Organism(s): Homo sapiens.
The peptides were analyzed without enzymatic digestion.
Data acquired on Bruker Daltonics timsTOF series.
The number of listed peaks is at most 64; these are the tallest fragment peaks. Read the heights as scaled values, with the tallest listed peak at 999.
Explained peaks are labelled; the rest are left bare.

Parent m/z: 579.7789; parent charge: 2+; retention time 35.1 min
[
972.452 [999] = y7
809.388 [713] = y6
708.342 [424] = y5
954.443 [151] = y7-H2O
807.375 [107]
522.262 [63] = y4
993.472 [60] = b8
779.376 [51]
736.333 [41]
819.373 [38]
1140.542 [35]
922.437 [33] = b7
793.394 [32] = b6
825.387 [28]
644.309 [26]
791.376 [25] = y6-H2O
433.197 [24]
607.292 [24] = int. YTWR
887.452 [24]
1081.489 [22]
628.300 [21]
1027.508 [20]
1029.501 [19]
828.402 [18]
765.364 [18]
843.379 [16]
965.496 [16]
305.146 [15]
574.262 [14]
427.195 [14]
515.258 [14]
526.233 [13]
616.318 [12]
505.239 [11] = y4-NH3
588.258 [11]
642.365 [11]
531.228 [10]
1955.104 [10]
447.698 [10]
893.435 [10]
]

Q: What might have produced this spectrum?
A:
#1 SVYTWREAF 0.99

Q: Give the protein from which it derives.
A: Phospholipid-transporting ATPase ABCA1 (ABCA1, O95477), residues 480 to 488.